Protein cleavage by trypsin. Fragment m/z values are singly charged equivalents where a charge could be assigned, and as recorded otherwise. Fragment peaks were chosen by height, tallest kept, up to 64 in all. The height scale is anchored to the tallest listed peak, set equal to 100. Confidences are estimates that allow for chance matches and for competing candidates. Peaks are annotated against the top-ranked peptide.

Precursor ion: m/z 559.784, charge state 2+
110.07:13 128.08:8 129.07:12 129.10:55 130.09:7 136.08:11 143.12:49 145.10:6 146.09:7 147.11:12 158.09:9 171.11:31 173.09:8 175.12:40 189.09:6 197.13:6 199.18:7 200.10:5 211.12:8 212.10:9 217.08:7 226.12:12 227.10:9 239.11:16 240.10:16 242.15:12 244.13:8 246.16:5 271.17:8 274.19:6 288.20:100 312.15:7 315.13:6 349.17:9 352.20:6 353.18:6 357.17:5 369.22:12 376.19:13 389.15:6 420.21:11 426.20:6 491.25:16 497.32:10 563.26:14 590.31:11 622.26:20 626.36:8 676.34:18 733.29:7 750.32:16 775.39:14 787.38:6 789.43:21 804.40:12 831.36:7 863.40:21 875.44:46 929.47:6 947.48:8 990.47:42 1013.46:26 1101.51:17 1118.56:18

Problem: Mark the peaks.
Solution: {"175.12": "y1 +R", "288.20": "y2 +L", "563.26": "y4 +C(cam)D", "676.34": "y5 +I", "804.40": "y6 +Q", "875.44": "y7 +A", "990.47": "y8 +D", "244.13": "b2 +KD", "831.36": "b7", "158.09": "y1-NH3", "271.17": "y2-NH3", "787.38": "y6-NH3", "226.12": "b2-H2O", "227.10": "b2-NH3", "426.20": "b4-NH3", "1118.56": "precursor", "315.13": "int DAQ", "389.15": "int IC(cam)D"}

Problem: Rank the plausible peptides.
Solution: KDAQIC(cam)DLR (0.99)

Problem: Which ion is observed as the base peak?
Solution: The peak at m/z 288.20 is the ion y2, which here means the last 2 residues (LR), charge 1+.

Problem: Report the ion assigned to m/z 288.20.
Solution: The annotation at m/z 288.20 is y2, which stands for the last 2 residues (LR), charge 1+.

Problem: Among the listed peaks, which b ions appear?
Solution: b2 and b7.

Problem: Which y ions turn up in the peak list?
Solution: y1, y2, y4, y5, y6, y7 and y8.